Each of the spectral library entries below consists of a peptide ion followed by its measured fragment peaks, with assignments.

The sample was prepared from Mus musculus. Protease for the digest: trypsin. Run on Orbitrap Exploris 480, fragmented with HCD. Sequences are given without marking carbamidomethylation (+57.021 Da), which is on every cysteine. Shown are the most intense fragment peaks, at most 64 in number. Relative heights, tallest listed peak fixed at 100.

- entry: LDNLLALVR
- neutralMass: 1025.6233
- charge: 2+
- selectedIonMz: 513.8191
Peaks
110.071 / 18; 118.504 / 6; 120.081 / 44; 129.102 / 17;
136.038 / 6; 136.075 / 8; 142.123 / 15; 157.133 / 18 "internal LA-CO";
159.092 / 8; 167.084 / 6; 175.118 / 18 "y1"; 183.113 / 17;
183.148 / 9; 185.130 / 9 "internal LA"; 191.116 / 7; 195.940 / 7;
200.140 / 19 "internal NL-CO"; 201.123 / 46 "a2"; 211.180 / 7; 217.135 / 7;
228.133 / 14 "internal NL"; 229.118 / 25 "b2"; 250.434 / 7; 274.187 / 15 "y2";
295.635 / 9; 343.160 / 40 "b3"; 387.269 / 13 "y3"; 413.209 / 11;
428.254 / 9; 458.309 / 67 "y4"; 516.215 / 7; 524.307 / 7;
571.392 / 100 "y5"; 684.477 / 20 "y6"; 777.686 / 9; 788.416 / 8;
797.415 / 9; 798.523 / 37 "y7"; 815.409 / 7; 843.401 / 9;
896.508 / 13 "y8-NH3"; 913.552 / 33 "y8"; 924.522 / 14
Posterior probability: 0.99

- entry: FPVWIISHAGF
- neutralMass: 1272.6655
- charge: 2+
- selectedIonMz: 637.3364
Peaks
110.071 / 36 "Imm-H"; 112.112 / 9; 120.081 / 71 "Imm-F"; 129.102 / 19;
144.083 / 12; 147.113 / 21; 159.092 / 12 "Imm-W"; 166.085 / 15 "y1";
169.133 / 52; 173.130 / 12; 175.119 / 13; 197.129 / 34;
198.123 / 13; 199.181 / 12; 201.125 / 14; 217.134 / 49 "a2";
225.196 / 18; 226.119 / 34; 229.099 / 18; 245.129 / 79 "b2";
342.183 / 13; 344.199 / 26 "b3"; 383.209 / 20 "internal PVW"; 409.221 / 9 "internal ISHA";
413.219 / 23; 417.238 / 9; 431.205 / 23 "y4"; 448.240 / 10;
456.740 / 14 "y8-H2O(2+)"; 476.774 / 9; 490.770 / 19 "b8(2+)"; 492.257 / 11;
496.288 / 12; 502.283 / 9 "a4"; 516.317 / 15; 518.236 / 40 "y5";
522.302 / 9; 526.297 / 14; 530.279 / 14 "b4"; 563.807 / 29 "y10(2+)";
571.347 / 12; 579.327 / 11; 603.346 / 100; 613.335 / 9;
619.337 / 10; 631.320 / 35 "y6"; 708.393 / 31; 716.431 / 72;
744.405 / 45 "y7"; 747.419 / 13; 765.407 / 11; 815.418 / 46;
825.476 / 13; 829.516 / 62; 860.518 / 12; 928.586 / 23;
930.481 / 91 "y8"; 932.516 / 11; 934.498 / 14; 983.505 / 80;
1020.504 / 13; 1029.552 / 42 "y9"; 1047.578 / 27; 1082.572 / 38
Posterior probability: 0.90

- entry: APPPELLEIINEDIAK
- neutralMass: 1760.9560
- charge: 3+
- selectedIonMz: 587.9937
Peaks
120.081 / 7; 129.102 / 2 "y1-H2O"; 130.050 / 3; 132.077 / 5;
141.102 / 5 "a2"; 147.077 / 6; 147.113 / 3 "y1"; 157.097 / 17;
169.097 / 4 "b2"; 169.133 / 3; 175.119 / 5; 197.128 / 3;
199.180 / 8; 205.101 / 19; 215.139 / 4; 218.151 / 4 "y2";
226.082 / 3; 227.175 / 3; 228.135 / 3; 233.095 / 13;
243.108 / 5; 243.135 / 11; 255.146 / 4; 259.180 / 3;
272.172 / 100; 346.179 / 4; 356.218 / 5 "internal ELL"; 359.120 / 4 "internal NED";
454.195 / 3; 457.205 / 3; 472.204 / 3 "internal INED"; 475.225 / 12;
492.248 / 3 "b5"; 531.314 / 3; 534.280 / 3; 560.314 / 4;
570.298 / 5; 575.301 / 3 "y5"; 591.289 / 16; 605.327 / 8 "b6";
647.378 / 3 "internal PPPELL"; 679.368 / 4 "internal PPELLE"; 683.384 / 4; 688.298 / 3;
689.347 / 23 "y6"; 700.312 / 3; 701.393 / 7; 706.316 / 38;
718.413 / 7 "b7"; 776.412 / 2; 792.454 / 3; 797.439 / 6 "y14(2+)";
802.429 / 18 "y7"; 819.399 / 10; 820.416 / 4; 847.460 / 17 "b8";
864.506 / 4; 915.511 / 6 "y8"; 926.451 / 3; 943.493 / 4;
947.468 / 2; 960.545 / 11 "b9"; 1044.549 / 4 "y9"; 1061.480 / 3
Posterior probability: 0.99

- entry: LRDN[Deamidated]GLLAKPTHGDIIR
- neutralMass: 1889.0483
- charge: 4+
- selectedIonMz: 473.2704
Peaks
110.071 / 42 "Imm-H"; 120.081 / 9; 129.102 / 100; 129.114 / 4 "Imm-R";
136.076 / 9; 157.133 / 5 "internal LA-CO"; 171.113 / 5 "internal GL"; 175.119 / 24 "y1";
185.128 / 6 "internal LA"; 199.107 / 5 "internal PT"; 200.140 / 22 "internal AK"; 251.150 / 5;
279.137 / 5 "b5(2+)"; 288.203 / 7 "y2"; 321.683 / 23; 355.701 / 21 "y6(2+)";
369.882 / 6 "y10(3+)"; 380.726 / 4; 389.201 / 5; 401.288 / 15 "y3";
406.225 / 7 "y7(2+)"; 407.575 / 16 "y11(3+)"; 409.220 / 4; 416.699 / 5;
430.582 / 12; 440.751 / 4; 445.745 / 7 "y8-H2O(2+)"; 451.241 / 6;
454.669 / 4; 454.751 / 98 "y8(2+)"; 463.760 / 15; 469.268 / 5;
469.517 / 4; 493.220 / 5; 497.266 / 11 "b14(3+)"; 500.246 / 13 "b4";
507.302 / 5; 510.292 / 6; 516.315 / 11 "y4"; 518.799 / 34 "y9(2+)";
535.292 / 4; 537.808 / 4; 554.318 / 44 "y10(2+)"; 557.268 / 74 "b5";
573.336 / 58 "y5"; 590.838 / 8 "b11(2+)"; 610.859 / 35 "y11(2+)"; 642.357 / 25 "a6";
670.352 / 100 "b6"; 694.402 / 9; 703.375 / 4; 710.393 / 16 "y6";
711.407 / 8; 717.332 / 6; 747.442 / 4; 755.437 / 7 "a7";
783.435 / 24 "b7"; 794.446 / 5; 807.478 / 5; 811.443 / 10 "y7";
826.476 / 6 "a8"; 854.473 / 17 "b8"; 908.495 / 60 "y8"; 922.548 / 19
Posterior probability: 0.95

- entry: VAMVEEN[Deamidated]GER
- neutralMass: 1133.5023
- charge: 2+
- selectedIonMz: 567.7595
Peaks
129.102 / 27; 143.118 / 16 "a2"; 147.113 / 7; 171.113 / 24 "b2";
175.119 / 27 "y1"; 183.113 / 7; 201.124 / 100; 203.122 / 15;
204.080 / 21; 229.118 / 56; 232.075 / 16; 245.078 / 9;
257.133 / 10; 259.092 / 7; 302.154 / 14 "b3"; 303.180 / 14;
315.113 / 10; 332.111 / 7; 333.123 / 17; 361.184 / 14 "y3";
374.119 / 9; 375.200 / 7; 398.727 / 7; 415.146 / 6;
440.239 / 17; 455.268 / 9; 461.151 / 8; 476.212 / 12 "y4";
544.188 / 7; 545.293 / 7; 553.322 / 37; 562.193 / 10;
562.296 / 8; 562.622 / 7; 584.309 / 17; 584.812 / 18;
587.278 / 25; 601.325 / 8; 605.252 / 18 "y5"; 641.824 / 15;
668.347 / 44; 685.340 / 28; 688.326 / 31; 726.864 / 7;
727.357 / 11; 734.295 / 53 "y6"; 735.863 / 72; 736.365 / 97;
782.377 / 9; 782.871 / 13; 791.379 / 22; 791.881 / 30;
796.443 / 51; 800.386 / 24; 800.887 / 40; 801.880 / 7;
802.411 / 8; 833.364 / 37 "y7"; 902.456 / 34; 909.527 / 24;
964.406 / 30 "y8"; 1035.442 / 15 "y9"; 1038.572 / 16; 1168.614 / 7
Posterior probability: 0.99